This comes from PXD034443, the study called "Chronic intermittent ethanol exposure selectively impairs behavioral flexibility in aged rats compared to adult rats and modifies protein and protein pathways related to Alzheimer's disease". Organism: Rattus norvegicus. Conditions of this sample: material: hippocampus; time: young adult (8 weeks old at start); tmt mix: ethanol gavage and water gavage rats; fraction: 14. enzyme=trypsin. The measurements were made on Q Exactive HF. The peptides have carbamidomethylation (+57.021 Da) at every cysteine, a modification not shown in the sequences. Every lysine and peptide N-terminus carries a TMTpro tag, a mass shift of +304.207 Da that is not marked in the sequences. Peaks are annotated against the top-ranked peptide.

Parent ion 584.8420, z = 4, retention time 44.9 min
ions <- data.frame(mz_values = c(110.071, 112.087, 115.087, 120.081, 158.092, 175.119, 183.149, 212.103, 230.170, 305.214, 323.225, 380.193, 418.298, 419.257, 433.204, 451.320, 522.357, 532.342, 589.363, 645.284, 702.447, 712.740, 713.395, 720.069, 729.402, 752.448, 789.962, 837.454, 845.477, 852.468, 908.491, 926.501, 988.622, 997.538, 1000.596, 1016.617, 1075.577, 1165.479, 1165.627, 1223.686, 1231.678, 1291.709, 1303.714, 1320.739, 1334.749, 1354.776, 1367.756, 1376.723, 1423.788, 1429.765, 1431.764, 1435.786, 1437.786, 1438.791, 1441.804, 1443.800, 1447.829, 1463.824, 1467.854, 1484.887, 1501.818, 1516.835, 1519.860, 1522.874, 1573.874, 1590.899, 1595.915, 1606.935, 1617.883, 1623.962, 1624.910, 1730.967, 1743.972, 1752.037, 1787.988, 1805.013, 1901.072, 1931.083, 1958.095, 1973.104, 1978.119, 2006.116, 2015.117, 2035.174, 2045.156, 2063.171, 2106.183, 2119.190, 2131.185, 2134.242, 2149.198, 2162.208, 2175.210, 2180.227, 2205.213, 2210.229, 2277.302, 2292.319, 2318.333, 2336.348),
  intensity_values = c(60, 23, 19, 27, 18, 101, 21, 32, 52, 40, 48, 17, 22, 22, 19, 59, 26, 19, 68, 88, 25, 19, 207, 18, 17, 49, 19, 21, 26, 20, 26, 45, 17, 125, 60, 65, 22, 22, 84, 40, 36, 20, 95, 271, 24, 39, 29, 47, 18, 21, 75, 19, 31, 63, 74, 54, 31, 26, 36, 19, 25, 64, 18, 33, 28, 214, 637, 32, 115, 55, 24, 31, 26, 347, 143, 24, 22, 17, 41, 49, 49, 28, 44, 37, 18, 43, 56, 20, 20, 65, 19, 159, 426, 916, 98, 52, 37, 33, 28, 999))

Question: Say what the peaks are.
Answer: {"y1": 175.12, "y7": 713.40, "y12": 1223.69, "y13": 1320.74, "y18": 1805.01, "b2": 419.26, "b3": 532.34, "b4": 589.36, "b5": 702.45, "b8": 1016.62, "b12": 1354.78, "b13": 1467.85, "b14": 1623.96, "b19": 2063.17, "y1-NH3": 158.09, "y8-NH3": 852.47, "y13-NH3": 1303.71, "y15-NH3": 1516.84, "y16-NH3": 1617.88, "y17-NH3": 1730.97, "y18-NH3": 1787.99, "y19-NH3": 1901.07, "y20-NH3": 1958.10, "b14-NH3": 1606.94, "b19-H2O": 2045.16, "a8": 988.62, "a19": 2035.17, "precursor": 2336.35, "Imm-R-NH3": 112.09, "cleaved tag": 305.21}

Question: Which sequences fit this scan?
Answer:
1) GGIGLTGRPPSGIRPPSGTVR: very strong, 99%